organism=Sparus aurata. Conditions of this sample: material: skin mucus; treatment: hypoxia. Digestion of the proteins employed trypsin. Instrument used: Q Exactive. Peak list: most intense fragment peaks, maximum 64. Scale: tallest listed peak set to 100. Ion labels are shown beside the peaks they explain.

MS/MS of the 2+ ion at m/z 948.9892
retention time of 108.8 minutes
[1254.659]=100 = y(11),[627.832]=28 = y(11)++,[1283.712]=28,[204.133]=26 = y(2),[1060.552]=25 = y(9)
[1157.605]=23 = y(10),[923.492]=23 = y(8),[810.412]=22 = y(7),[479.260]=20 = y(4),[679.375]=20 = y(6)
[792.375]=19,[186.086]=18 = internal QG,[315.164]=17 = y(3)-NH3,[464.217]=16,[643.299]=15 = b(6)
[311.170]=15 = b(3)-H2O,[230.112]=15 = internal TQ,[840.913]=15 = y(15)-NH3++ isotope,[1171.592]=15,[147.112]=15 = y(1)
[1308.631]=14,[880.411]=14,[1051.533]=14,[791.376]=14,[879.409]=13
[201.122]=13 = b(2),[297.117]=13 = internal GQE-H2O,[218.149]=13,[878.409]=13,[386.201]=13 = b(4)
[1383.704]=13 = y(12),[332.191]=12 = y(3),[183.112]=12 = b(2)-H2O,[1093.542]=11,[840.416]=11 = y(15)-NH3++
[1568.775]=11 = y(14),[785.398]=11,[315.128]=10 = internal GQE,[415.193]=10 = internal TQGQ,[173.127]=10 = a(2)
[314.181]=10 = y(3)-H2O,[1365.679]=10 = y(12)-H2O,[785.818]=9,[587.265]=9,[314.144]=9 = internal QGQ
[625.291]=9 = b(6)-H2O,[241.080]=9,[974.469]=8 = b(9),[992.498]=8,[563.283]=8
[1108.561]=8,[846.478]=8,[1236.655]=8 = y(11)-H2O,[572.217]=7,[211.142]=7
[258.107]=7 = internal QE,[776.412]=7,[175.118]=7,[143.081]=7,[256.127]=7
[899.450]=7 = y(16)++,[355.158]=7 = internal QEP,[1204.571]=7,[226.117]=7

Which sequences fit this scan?
#1 VTQGQEPPHLMSLFQGK (near certain, 99%)